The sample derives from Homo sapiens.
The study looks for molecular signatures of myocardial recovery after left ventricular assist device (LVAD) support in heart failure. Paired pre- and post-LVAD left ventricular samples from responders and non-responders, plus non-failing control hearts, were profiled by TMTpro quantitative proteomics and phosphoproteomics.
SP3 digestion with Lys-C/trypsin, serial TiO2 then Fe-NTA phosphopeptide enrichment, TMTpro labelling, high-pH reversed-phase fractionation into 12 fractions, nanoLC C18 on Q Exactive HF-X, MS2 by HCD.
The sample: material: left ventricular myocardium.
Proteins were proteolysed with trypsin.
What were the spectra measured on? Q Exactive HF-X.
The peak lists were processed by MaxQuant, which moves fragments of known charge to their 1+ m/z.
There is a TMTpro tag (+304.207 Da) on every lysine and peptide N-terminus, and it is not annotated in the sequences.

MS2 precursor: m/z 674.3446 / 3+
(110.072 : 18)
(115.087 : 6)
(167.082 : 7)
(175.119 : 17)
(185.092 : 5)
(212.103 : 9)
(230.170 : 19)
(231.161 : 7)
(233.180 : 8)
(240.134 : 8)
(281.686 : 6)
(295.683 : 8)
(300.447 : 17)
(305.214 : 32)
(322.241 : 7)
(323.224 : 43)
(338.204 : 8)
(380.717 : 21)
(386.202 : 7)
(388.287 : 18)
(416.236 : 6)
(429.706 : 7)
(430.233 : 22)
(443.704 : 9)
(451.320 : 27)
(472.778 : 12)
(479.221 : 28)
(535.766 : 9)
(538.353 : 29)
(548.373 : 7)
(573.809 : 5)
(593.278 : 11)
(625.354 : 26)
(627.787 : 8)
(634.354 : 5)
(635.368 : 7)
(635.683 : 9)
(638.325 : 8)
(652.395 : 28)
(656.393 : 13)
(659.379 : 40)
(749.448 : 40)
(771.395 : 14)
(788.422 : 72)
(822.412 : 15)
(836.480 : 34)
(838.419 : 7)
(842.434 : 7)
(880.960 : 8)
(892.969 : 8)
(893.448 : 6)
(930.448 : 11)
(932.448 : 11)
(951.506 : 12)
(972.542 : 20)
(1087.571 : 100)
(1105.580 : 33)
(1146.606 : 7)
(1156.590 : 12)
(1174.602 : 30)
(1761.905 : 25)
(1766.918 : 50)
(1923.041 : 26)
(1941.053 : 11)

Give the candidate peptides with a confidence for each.
* RES(+79.97)EALDSPNSK: 99%

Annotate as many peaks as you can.
int SP-H2O at 167.082; int SP at 185.092; int PN at 212.103; b(1)++ at 231.161; b(2)++ at 295.683; tag ion at 305.214; b(5)-H3PO4++ at 430.233; b(4)++ at 443.704; y(1) at 451.320; b(5)++ at 479.221; b(6)++ at 535.766; y(2) at 538.353; b(7)++ at 593.278; b(8)-H2O++ at 627.787; y(3)-NH3 at 635.368; y(3) at 652.395; b(3)-H3PO4 at 659.379; y(4) at 749.448; b(4)-H3PO4 at 788.422; y(5) at 836.480; y(6) at 951.506; b(6)-H3PO4 at 972.542; b(7)-H3PO4 at 1087.571; b(8)-H3PO4 at 1174.602

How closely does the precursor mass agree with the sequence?
From the calculated m/z, 674.3447, an error of -0.2 ppm follows.